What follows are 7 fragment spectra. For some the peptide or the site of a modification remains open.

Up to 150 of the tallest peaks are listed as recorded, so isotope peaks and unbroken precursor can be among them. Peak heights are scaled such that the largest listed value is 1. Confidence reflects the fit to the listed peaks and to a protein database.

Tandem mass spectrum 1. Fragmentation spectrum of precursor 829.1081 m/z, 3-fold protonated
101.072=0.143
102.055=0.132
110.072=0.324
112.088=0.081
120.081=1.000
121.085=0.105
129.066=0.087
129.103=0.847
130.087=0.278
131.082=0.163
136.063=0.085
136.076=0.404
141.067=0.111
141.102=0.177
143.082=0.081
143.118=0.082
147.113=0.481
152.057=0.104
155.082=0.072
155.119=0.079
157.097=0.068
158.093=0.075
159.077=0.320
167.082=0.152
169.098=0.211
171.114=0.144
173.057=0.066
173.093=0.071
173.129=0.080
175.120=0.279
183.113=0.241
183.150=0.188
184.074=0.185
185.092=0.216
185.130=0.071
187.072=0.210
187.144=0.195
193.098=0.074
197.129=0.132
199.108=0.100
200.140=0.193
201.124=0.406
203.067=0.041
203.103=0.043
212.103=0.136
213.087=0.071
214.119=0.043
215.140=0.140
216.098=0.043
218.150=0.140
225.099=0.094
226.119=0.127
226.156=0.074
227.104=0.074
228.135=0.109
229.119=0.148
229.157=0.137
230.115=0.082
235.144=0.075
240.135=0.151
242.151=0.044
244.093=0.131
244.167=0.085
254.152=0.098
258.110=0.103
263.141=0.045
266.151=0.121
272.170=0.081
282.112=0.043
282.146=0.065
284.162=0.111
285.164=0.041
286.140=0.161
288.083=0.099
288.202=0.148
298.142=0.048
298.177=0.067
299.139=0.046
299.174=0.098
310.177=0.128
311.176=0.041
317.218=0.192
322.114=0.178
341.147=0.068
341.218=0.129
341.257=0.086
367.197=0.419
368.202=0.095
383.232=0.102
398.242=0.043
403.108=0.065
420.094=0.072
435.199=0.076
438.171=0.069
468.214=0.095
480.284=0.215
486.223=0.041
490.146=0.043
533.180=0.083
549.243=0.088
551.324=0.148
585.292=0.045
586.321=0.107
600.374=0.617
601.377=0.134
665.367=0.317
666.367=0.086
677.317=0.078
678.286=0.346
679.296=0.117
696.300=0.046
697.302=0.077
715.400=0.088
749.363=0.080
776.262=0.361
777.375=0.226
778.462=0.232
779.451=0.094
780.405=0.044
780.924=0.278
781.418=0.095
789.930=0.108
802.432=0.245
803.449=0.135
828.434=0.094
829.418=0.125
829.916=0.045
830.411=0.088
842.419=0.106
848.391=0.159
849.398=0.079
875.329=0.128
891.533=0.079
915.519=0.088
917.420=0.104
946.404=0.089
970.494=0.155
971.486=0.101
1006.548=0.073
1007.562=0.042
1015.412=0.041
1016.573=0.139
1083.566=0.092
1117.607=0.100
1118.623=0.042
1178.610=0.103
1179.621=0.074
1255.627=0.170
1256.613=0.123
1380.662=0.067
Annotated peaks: 147.113 y_1, 218.150 y_2, 317.218 y_3, 600.374 y_6, 715.400 y_7, 802.432 y_8, 915.519 y_9, 1016.573 y_10, 1117.607 y_11, 341.257 b_3, 842.419 b_8, 970.494 b_9, 1083.566 b_10, 1255.627 b_12, 129.103 y_1-H2O, 130.087 y_1-NH3, 200.140 y_2-H2O, 201.124 y_2-NH3, 226.156 b_5-H2O^2+, 777.375 b_15-NH3^2+, 228.135 int. VAG, 258.110 int. AGE, 266.151 int. PSV-H2O, 284.162 int. PSV, 286.140 int. LGD, 299.174 int. QLG, 341.218 int. IVAG, 383.232 int. PSVV, 486.223 int. EDQL, 101.072 imm(Q), 102.055 imm(E), 285.164 int. PSV M+1, 601.377 y_6 M+1
Putative peptide: KIVAGEEDQLGDITTLSDPSVVAK 0.99
Elemental formula: C107H181N27O40
Explained intensity: 30%

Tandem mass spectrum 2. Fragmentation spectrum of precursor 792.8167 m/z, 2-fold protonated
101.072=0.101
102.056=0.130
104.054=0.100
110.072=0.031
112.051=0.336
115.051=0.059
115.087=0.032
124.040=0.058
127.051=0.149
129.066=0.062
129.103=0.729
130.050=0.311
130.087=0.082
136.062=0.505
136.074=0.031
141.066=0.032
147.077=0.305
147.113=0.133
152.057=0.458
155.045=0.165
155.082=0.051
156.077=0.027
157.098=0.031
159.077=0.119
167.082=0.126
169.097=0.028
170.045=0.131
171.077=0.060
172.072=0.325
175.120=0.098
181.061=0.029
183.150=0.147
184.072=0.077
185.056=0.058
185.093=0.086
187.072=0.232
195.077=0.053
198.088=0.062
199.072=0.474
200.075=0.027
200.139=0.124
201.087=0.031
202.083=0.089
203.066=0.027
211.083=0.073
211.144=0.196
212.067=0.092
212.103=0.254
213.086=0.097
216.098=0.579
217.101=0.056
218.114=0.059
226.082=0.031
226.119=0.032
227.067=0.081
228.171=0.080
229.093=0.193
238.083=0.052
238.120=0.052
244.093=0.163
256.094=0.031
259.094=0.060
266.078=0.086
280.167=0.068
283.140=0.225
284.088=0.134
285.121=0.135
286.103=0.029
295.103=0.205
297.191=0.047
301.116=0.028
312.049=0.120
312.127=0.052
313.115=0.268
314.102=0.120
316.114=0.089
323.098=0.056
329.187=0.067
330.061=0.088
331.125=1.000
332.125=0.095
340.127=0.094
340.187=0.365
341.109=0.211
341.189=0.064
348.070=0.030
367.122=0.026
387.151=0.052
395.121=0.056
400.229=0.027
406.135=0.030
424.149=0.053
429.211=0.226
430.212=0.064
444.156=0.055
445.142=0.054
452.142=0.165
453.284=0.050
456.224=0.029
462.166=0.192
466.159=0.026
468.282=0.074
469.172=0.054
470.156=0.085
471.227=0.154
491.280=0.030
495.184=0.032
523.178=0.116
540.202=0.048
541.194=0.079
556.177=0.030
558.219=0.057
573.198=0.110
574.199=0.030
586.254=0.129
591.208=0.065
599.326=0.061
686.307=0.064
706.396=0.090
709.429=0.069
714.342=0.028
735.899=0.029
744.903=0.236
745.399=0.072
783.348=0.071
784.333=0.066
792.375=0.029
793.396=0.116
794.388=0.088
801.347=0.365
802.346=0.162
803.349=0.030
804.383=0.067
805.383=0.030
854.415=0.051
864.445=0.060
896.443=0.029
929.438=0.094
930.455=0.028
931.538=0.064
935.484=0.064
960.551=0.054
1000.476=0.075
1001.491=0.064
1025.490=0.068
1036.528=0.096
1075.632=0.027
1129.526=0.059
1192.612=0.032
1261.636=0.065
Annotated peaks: 147.077 y_1, 172.072 b_2, 229.093 b_3, 558.219 b_6, 686.307 b_7, 783.348 b_8, 896.443 b_9, 1025.490 b_10, 129.066 y_1-H2O, 130.050 y_1-NH3, 216.098 y_2-H3PO4, 331.125 y_3-H3PO4, 462.166 y_4-H3PO4, 591.208 y_5-H3PO4, 801.347 y_7-H3PO4, 929.438 y_8-H3PO4, 1000.476 y_9-H3PO4, 1129.526 y_10-H3PO4, 155.045 b_2-NH3, 211.083 b_3-H2O, 212.067 b_3-NH3, 340.127 b_4-H2O, 341.109 b_4-NH3, 469.172 b_5-H2O, 470.156 b_5-NH3, 540.202 b_6-H2O, 541.194 b_6-NH3, 297.191 int. AKP, 301.116 int. NGE, 316.114 int. GEE, 340.187 int. PLE, 387.151 int. GEEA, 468.282 int. KPLE, 471.227 int. PLEM, 586.254 int. PLEMD, 101.072 imm(Q), 102.056 imm(E), 104.054 imm(M), 217.101 y_2-H3PO4 M+1, 332.125 y_3-H3PO4 M+1, 341.189 int. PLE M+1, 802.346 y_7-H3PO4 M+1, 803.349 y_7-H3PO4 M+2
Putative peptide: GNGEEAKPLEMDS[+79.9663]Q 0.99
Elemental formula: C60H98N17O29PS
Explained intensity: 38%

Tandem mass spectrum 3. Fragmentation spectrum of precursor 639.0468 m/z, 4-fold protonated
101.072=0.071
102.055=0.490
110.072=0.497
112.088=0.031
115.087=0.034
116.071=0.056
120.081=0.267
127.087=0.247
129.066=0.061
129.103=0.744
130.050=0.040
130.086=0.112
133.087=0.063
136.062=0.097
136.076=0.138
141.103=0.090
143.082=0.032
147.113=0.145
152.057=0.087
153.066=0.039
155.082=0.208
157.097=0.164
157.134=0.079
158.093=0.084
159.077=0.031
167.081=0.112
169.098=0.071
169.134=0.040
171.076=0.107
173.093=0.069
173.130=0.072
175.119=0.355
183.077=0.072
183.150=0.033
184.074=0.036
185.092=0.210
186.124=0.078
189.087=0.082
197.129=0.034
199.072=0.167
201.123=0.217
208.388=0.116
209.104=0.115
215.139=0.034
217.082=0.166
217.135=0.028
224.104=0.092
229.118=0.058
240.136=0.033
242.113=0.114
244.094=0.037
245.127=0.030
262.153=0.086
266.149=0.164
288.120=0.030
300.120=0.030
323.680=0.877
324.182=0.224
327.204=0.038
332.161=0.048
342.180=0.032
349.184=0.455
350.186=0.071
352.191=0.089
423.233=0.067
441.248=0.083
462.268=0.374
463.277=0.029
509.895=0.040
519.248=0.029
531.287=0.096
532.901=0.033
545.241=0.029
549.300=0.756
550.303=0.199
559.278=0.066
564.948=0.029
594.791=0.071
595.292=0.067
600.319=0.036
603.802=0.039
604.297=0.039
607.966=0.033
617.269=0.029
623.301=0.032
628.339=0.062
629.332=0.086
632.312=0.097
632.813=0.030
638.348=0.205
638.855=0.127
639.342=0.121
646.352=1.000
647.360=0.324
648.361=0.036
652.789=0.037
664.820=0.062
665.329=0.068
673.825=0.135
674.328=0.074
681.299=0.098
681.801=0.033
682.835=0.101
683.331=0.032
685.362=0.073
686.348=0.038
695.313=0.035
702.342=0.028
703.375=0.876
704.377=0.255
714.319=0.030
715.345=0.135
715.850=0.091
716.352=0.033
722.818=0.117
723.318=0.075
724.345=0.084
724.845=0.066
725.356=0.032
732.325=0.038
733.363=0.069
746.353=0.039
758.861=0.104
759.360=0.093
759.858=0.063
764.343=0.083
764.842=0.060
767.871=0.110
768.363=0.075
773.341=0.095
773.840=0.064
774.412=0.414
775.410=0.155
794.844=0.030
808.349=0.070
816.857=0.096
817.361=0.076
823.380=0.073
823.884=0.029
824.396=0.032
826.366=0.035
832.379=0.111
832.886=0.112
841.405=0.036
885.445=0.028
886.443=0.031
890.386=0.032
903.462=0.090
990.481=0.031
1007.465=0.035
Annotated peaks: 175.119 y_1, 262.153 y_2, 349.184 y_3, 462.268 y_4, 549.300 y_5, 646.352 y_6, 323.680 y_6^2+, 703.375 y_7, 352.191 y_7^2+, 774.412 y_8, 903.462 y_9, 990.481 y_10, 186.124 b_2, 617.269 b_11^2+, 652.789 b_12^2+, 681.299 b_13^2+, 890.386 b_17^2+, 158.093 y_1-NH3, 245.127 y_2-NH3, 332.161 y_3-NH3, 531.287 y_5-H2O, 266.149 y_5-H2O^2+, 628.339 y_6-H2O, 629.332 y_6-NH3, 685.362 y_7-H2O, 686.348 y_7-NH3, 885.445 y_9-H2O, 169.098 b_2-NH3, 342.180 b_4-H3PO4, 441.248 b_5-H3PO4, 603.802 b_12-H3PO4^2+, 632.312 b_13-H3PO4^2+, 682.835 b_14-H3PO4^2+, 722.818 b_14-H2O^2+, 733.363 b_15-H3PO4^2+, 773.341 b_15-H2O^2+, 816.857 b_16-H2O^2+, 101.072 int. AG-CO, 127.087 int. GP-CO, 129.066 int. AG, 155.082 int. GP, 157.097 int. PS-CO, 159.077 int. GT, 167.081 int. PS-H2O, 171.076 int. TS-H2O, 173.130 int. SL-CO, 185.092 int. PS, 189.087 int. TS, 199.072 int. SE-H2O, 201.123 int. SL, 217.082 int. SE, 224.104 int. GPS-H2O, 242.113 int. GPS, 244.094 int. NE, 288.120 int. SEA, 102.055 imm(E), 110.072 imm(H), 112.088 imm(R-NH3), 324.182 y_6^2+ M+1, 350.186 y_3 M+1, 550.303 y_5 M+1, 632.813 b_13-H3PO4^2+ M+1, 647.360 y_6 M+1, 648.361 y_6 M+2, 681.801 b_13^2+ M+1, 683.331 b_14-H3PO4^2+ M+1, 704.377 y_7 M+1, 723.318 b_14-H2O^2+ M+1, 773.840 b_15-H2O^2+ M+1, 775.410 y_8 M+1, 817.361 b_16-H2O^2+ M+1, 886.443 y_9-H2O M+1
Putative peptide: KGS[+79.9663]SVKEGHNEAGTTSEAGPSLSSR 0.60; alternatively KGSS[+79.9663]VKEGHNEAGTTSEAGPSLSSR 0.40
These differ only in where the modification sits.

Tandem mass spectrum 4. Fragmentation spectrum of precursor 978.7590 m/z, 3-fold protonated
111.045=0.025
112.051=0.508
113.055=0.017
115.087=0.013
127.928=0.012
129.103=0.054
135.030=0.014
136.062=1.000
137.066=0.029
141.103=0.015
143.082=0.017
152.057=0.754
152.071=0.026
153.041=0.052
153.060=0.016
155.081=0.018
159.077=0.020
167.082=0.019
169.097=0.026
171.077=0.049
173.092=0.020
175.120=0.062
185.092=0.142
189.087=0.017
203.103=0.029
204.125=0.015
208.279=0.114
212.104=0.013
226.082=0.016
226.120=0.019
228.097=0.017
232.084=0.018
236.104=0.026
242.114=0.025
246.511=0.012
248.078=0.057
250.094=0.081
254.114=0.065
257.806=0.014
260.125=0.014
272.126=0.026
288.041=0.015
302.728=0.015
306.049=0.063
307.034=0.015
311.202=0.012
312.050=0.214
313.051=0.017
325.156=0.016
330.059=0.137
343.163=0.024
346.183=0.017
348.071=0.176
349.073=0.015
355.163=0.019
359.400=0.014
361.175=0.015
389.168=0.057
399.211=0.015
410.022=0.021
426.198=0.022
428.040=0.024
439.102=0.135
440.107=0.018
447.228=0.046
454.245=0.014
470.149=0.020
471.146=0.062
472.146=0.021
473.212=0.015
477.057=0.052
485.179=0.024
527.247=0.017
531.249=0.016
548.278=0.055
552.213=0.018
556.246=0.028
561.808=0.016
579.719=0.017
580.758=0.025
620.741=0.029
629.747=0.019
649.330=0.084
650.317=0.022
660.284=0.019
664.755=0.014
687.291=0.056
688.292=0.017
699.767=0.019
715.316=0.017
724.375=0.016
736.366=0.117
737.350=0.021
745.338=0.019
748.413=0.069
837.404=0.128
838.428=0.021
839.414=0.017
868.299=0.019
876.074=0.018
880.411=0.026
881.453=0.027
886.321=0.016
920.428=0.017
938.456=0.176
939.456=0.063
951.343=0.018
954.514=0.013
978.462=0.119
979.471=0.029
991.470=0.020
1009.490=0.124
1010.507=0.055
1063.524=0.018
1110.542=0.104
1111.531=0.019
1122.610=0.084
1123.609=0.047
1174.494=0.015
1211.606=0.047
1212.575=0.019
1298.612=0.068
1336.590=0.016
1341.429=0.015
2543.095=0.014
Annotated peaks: 175.120 y_1, 346.183 y_3, 447.228 y_4, 548.278 y_5, 649.330 y_6, 736.366 y_7, 837.404 y_8, 938.456 y_9, 1009.490 y_10, 1110.542 y_11, 1211.606 y_12, 1298.612 y_13, 880.411 y_18^2+, 473.212 b_4, 886.321 b_7, 531.249 y_5-NH3, 920.428 y_9-H2O, 991.470 y_10-H2O, 556.246 b_5-H3PO4, 687.291 b_6-H3PO4, 868.299 b_7-H2O, 485.179 b_8-H2O^2+, 579.719 b_10-NH3^2+, 629.747 b_11-H2O^2+, 1336.590 b_13-H3PO4, 242.114 int. TSA-H2O, 260.125 int. TSA, 361.175 int. TTSA, 688.292 b_6-H3PO4 M+1, 939.456 y_9 M+1
Putative peptide: DRSNT[+79.9663]MTTSTTSATTSTTATTSTTTGNR 0.75; alternatively DRS[+79.9663]NTMTTSTTSATTSTTATTSTTTGNR 0.10; alternatively DRSNTMT[+79.9663]TSTTSATTSTTATTSTTTGNR 0.05
These differ only in where the modification sits.

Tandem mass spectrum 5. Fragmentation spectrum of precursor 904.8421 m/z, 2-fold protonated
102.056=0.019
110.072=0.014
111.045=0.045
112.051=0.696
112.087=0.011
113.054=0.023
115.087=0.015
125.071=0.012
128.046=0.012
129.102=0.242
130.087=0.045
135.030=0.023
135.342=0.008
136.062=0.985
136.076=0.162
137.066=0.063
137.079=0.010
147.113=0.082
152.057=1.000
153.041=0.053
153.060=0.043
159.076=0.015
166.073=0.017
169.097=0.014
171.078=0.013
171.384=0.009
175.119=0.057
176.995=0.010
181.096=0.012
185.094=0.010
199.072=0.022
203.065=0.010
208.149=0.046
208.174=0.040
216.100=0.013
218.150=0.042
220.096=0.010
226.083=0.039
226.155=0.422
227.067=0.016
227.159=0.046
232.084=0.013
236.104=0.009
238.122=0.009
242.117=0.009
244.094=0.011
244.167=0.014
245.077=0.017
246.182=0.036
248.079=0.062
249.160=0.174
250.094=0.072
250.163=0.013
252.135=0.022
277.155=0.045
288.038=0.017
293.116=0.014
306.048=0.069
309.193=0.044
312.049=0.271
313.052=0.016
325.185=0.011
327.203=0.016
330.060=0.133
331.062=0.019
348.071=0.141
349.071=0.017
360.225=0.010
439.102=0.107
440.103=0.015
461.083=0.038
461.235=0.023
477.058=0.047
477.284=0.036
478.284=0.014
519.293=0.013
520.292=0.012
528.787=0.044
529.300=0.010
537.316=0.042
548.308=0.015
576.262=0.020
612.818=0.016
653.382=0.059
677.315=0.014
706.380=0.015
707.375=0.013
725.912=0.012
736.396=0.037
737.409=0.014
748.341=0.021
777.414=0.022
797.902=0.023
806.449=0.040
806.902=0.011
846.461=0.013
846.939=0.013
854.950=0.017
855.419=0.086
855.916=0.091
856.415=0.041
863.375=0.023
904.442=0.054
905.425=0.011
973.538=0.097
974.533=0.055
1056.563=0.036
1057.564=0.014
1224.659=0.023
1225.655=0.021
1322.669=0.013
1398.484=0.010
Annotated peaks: 147.113 y_1, 218.150 y_2, 461.235 y_4, 576.262 y_5, 677.315 y_6, 748.341 y_7, 863.375 y_8, 277.155 b_2, 129.102 y_1-H2O, 130.087 y_1-NH3, 249.160 a_2, 102.056 imm(E), 136.076 imm(Y), 137.079 imm(Y) M+1, 250.163 a_2 M+1
Putative peptide: LYEDES[+79.9663]EDATDNEAK 0.90
Elemental formula: C70H106N17O37P
Explained intensity: 13%

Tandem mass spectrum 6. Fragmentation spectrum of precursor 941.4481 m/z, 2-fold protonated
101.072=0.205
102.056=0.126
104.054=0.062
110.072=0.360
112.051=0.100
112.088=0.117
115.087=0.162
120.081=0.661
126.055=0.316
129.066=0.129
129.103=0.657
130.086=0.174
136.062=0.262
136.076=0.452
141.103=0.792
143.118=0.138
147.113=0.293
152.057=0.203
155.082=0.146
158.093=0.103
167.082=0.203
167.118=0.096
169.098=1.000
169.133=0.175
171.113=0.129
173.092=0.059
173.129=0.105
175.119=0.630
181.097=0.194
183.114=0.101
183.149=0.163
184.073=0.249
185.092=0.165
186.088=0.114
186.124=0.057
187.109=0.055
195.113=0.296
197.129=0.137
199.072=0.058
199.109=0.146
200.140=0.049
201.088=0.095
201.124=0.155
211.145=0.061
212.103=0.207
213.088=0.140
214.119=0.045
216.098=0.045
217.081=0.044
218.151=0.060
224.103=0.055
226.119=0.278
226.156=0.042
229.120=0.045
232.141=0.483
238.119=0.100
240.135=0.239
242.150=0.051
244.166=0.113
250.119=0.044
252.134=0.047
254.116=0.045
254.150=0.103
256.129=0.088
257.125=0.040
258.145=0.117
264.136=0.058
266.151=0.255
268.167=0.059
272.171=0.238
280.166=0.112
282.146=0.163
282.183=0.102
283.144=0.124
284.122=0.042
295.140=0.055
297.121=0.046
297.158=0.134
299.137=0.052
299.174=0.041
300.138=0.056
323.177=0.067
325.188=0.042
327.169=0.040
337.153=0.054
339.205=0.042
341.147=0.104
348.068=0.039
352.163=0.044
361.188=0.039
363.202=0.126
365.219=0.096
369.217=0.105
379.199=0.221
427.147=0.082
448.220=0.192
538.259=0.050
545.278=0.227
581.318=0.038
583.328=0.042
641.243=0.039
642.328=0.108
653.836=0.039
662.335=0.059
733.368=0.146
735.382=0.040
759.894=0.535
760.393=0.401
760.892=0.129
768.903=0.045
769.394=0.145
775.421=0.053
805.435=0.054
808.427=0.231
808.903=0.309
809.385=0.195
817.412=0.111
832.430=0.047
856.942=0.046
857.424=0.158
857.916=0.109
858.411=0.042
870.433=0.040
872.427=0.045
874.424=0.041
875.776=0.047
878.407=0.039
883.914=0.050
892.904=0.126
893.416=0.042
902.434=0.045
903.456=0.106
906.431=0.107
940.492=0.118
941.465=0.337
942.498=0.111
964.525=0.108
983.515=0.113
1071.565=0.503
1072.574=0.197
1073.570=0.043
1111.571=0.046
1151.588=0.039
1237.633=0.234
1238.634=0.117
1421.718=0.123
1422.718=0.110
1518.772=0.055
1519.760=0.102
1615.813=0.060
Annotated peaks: 175.119 y_1, 232.141 y_2, 662.335 y_6, 733.368 y_7, 832.430 y_8, 1071.565 y_11, 169.098 b_2, 266.151 b_3, 363.202 b_4, 158.093 y_1-NH3, 1237.633 y_13-H3PO4, 1421.718 y_15-H3PO4, 1518.772 y_16-H3PO4, 759.894 y_16-H3PO4^2+, 1615.813 y_17-H3PO4, 808.427 y_17-H3PO4^2+, 856.942 y_18-H3PO4^2+, 141.103 a_2, 240.135 int. PAA, 242.150 int. AAV, 264.136 int. PPS-H2O, 282.146 int. PPS, 339.205 int. PAAV, 379.199 int. PPPS, 104.054 imm(M), 112.088 imm(R-NH3), 760.393 y_16-H3PO4^2+ M+1, 760.892 y_16-H3PO4^2+ M+2, 1072.574 y_11 M+1, 1073.570 y_11 M+2, 1238.634 y_13-H3PO4 M+1, 1422.718 y_15-H3PO4 M+1
Putative peptide: APPPPSPS[+79.9663]PAAVAALMDGR 0.75; alternatively APPPPS[+79.9663]PSPAAVAALMDGR 0.20
These differ only in where the modification sits.

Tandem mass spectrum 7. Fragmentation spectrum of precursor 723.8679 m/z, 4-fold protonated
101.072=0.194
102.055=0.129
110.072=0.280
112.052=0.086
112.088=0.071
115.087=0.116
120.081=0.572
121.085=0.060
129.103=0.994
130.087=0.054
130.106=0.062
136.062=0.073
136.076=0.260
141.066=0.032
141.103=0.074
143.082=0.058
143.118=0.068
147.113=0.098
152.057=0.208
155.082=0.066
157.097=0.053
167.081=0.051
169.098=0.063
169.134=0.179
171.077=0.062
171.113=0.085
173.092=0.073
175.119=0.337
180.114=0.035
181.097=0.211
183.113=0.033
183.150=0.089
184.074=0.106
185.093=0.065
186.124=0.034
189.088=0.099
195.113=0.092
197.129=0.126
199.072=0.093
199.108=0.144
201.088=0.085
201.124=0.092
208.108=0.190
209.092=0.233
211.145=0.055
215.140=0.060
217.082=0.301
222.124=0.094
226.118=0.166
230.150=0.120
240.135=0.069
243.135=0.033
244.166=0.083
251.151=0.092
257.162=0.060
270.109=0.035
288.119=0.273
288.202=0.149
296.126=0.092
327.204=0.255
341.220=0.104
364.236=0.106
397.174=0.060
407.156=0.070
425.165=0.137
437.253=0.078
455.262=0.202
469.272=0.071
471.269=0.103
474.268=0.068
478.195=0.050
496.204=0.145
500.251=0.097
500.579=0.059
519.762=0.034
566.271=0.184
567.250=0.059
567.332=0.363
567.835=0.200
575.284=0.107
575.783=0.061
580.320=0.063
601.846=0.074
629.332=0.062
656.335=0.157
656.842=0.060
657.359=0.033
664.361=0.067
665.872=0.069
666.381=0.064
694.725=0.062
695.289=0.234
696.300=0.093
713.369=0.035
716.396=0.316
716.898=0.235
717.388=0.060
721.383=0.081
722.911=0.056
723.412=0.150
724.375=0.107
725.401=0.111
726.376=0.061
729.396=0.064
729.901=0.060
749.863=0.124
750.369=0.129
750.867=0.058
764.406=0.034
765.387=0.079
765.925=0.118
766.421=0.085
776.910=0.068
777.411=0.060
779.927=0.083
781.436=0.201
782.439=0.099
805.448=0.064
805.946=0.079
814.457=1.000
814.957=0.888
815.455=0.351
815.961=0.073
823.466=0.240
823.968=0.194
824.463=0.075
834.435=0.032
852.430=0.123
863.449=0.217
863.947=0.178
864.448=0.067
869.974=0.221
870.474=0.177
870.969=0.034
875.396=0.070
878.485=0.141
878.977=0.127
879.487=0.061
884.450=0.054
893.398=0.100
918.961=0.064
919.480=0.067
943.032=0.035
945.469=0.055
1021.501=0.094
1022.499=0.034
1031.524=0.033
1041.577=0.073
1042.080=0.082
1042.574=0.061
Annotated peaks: 175.119 y_1, 500.251 y_4, 781.436 y_7, 469.272 y_8^2+, 567.332 y_10^2+, 765.387 y_13^2+, 863.449 y_15^2+, 226.118 b_2, 764.406 y_7-NH3, 601.846 y_11-H3PO4^2+, 665.872 y_12-H3PO4^2+, 716.396 y_13-H3PO4^2+, 765.925 y_14-H3PO4^2+, 814.457 y_15-H3PO4^2+, 878.485 y_16-H3PO4^2+, 918.961 y_16-NH3^2+, 1041.577 y_19-H3PO4^2+, 208.108 b_2-H2O, 209.092 b_2-NH3, 296.126 b_3-NH3, 425.165 b_4-NH3, 496.204 b_5-NH3, 567.250 b_6-NH3, 893.398 b_9-H2O, 1021.501 b_10-H2O, 575.284 b_11-H2O^2+, 101.072 a_1, 270.109 int. SEA-H2O, 288.119 int. SEA, 327.204 int. PTK, 455.262 int. PTKQ, 102.055 imm(E), 110.072 imm(H), 112.088 imm(R-NH3), 567.835 y_10^2+ M+1, 575.783 b_11-H2O^2+ M+1, 716.898 y_13-H3PO4^2+ M+1, 766.421 y_14-H3PO4^2+ M+1, 782.439 y_7 M+1, 814.957 y_15-H3PO4^2+ M+1, 815.455 y_15-H3PO4^2+ M+2, 815.961 y_15-H3PO4^2+ M+3, 863.947 y_15^2+ M+1, 864.448 y_15^2+ M+2, 1022.499 b_10-H2O M+1, 1042.080 y_19-H3PO4^2+ M+1, 1042.574 y_19-H3PO4^2+ M+2
Putative peptide: QPSEAAEPTKQPVTQS[+79.9663]PVRPALSHTR 0.99
Elemental formula: C120H199N38O43P
Explained intensity: 44%

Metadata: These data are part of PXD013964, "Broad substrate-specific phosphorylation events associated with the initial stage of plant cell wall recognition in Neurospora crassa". In terms of species, the sample is from Neurospora crassa. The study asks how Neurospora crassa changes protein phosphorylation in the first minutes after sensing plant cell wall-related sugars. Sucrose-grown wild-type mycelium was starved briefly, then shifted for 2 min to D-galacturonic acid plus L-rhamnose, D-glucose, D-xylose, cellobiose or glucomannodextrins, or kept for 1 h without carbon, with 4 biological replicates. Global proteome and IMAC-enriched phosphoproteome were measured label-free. Digestion of the proteins employed trypsin. Mass spectrometer used: Q Exactive.